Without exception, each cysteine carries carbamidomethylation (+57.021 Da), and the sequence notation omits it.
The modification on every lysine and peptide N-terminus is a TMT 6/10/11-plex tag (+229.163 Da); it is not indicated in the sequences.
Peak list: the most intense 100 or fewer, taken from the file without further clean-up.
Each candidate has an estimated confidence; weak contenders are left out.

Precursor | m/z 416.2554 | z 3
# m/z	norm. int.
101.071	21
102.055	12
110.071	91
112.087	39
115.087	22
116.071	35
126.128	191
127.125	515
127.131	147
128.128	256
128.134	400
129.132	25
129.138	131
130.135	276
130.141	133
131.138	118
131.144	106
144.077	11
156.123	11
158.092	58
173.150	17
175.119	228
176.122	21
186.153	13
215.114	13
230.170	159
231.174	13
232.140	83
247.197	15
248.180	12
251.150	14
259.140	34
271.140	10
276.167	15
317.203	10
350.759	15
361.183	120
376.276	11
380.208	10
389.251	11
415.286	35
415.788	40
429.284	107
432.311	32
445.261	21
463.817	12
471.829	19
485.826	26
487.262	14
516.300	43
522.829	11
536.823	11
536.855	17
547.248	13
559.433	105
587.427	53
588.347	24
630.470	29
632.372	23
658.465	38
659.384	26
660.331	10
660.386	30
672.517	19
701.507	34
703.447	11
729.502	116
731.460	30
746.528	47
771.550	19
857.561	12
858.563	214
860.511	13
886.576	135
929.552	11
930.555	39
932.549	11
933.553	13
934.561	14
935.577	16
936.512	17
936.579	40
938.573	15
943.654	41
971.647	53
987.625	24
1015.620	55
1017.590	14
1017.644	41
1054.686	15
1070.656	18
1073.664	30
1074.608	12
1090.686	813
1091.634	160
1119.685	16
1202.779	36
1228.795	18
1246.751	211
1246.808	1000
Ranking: {"KIADEGR": "high, 98%"}
Modifications: only the fixed ones
Elemental formula: C48[13C]8H97N13[15N]2O16
Precursor mass error: -0.2 ppm
From protein: Receptor-type tyrosine-protein phosphatase C (PTPRC, P08575)
Residues: 645-651
Organism: Homo sapiens
Observed mass: 1245.744 Da
Residues whose order the peaks leave open: none
Ions assigned: y1 at 175.119, y2 at 232.140, y3 at 361.183, y5 at 547.248, y6 at 660.331, b1 at 587.427, b2++ at 350.759, b3 at 771.550, b4 at 886.576, b5 at 1015.620, b6++ at 536.823, y1-NH3 at 158.092, y2-NH3 at 215.114, a1 at 559.433, a2 at 672.517, a5 at 987.625, parent at 1246.751, imm E at 102.055, imm R-NH3 at 112.087, whole tag at 230.170, reporter at 126.128, reporter at 127.125, reporter at 127.131, reporter at 128.128, reporter at 128.134, reporter at 129.132, reporter at 129.138, reporter at 130.135, reporter at 130.141, reporter at 131.138, reporter at 131.144, y1 13C at 176.122, whole tag 13C at 231.174

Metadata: organism=Homo sapiens. Sample conditions: material: esophageal biopsy; multiplexed: Barrett's esophagus, paired adjacent normal and non-Barrett's control biopsies. Digest: trypsin. The measurements were made on Q Exactive HF-X. Where isotope peaks gave a fragment's charge, it was converted to its singly charged m/z.